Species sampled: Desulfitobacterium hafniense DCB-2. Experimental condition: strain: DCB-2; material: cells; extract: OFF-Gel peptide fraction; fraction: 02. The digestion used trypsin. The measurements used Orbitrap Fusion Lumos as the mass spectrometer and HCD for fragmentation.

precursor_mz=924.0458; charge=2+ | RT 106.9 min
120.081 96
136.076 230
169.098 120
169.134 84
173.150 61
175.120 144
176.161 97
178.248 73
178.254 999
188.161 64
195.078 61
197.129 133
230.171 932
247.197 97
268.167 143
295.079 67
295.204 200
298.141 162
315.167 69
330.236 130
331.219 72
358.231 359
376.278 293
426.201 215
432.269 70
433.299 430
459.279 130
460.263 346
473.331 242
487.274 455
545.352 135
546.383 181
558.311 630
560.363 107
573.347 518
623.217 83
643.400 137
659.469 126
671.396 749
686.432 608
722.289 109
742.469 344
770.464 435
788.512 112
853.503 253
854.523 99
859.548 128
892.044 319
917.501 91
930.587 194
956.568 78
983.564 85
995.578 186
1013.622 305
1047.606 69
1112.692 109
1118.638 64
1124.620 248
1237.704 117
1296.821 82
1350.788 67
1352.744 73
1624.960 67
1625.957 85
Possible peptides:
#1 [+229.1629]-QEALVM[+15.9949]AAEIIGK[+229.1629], confident
Chemical formula: C76[13C]8H145N17[15N]2O24S | Calculated mass: 1846.0640 Da | Precursor error: +7.1 ppm | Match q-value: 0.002 | Neutral mass: 1846.077 Da
Fragment matches: {"376.278": "y1 +K[+229.1629]", "433.299": "y2 +G", "546.383": "y3 +I", "659.469": "y4 +I", "788.512": "y5 +E", "859.548": "y6 +A", "930.587": "y7 +A", "358.231": "b1 +[+229.1629]-Q", "487.274": "b2 +E", "558.311": "b3 +A", "671.396": "b4 +L", "770.464": "b5 +V", "917.501": "b6 +M[+15.9949]", "1013.622": "y8-CH4SO", "1112.692": "y9-CH4SO", "1296.821": "y11-CH4SO", "853.503": "b6-CH4SO", "995.578": "b8-CH4SO", "1124.620": "b9-CH4SO", "1237.704": "b10-CH4SO", "1350.788": "b11-CH4SO", "330.236": "a1", "459.279": "a2", "643.400": "a4", "742.469": "a5", "892.044": "parent-CH4SO 2+", "230.171": "cleaved tag"}